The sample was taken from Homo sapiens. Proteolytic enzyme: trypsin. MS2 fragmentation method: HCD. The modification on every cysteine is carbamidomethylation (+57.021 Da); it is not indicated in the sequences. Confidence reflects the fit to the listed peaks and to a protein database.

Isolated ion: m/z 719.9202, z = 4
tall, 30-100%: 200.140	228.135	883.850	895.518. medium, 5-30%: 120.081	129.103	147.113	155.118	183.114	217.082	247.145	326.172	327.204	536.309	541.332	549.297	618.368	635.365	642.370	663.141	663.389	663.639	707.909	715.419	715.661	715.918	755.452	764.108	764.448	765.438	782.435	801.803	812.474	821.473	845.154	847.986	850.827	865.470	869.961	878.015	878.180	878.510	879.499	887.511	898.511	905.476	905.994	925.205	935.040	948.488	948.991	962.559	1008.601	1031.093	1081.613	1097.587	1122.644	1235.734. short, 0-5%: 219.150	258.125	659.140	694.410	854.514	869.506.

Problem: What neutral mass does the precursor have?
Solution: Using (m/z − 1.00728) × 4, the mass is 2875.652 Da.

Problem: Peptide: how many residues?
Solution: Length: 25 residues.

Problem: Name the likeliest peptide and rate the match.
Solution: NIVFLKTHKTASSTLLNILFRFGQK
Match probability: 99%

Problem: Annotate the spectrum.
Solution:
* 120.081 = imm. F
* 129.103 = y1-H2O
* 147.113 = y1
* 200.140 = a2
* 219.150 = VF-CO internal
* 228.135 = b2
* 247.145 = VF internal
* 327.204 = b3
* 541.332 = b9²⁺
* 618.368 = y10²⁺
* 635.365 = y5
* 663.141 = y23⁴⁺
* 663.389 = y23⁴⁺+i
* 663.639 = y23⁴⁺+2i
* 715.419 = prec-H2O⁴⁺
* 715.661 = prec-NH3⁴⁺
* 715.918 = prec-NH3⁴⁺+i
* 764.108 = y20³⁺
* 764.448 = y20³⁺+i
* 782.435 = y6
* 801.803 = y21³⁺
* 812.474 = y14²⁺
* 821.473 = b15²⁺
* 847.986 = y15²⁺
* 850.827 = y22³⁺
* 869.506 = b16-NH3²⁺
* 878.015 = b16²⁺
* 883.850 = y23³⁺
* 895.518 = y7
* 898.511 = y16²⁺
* 935.040 = b17²⁺
* 962.559 = y17²⁺
* 1008.601 = y8
* 1031.093 = y18²⁺
* 1081.613 = y19²⁺
* 1122.644 = y9
* 1235.734 = y10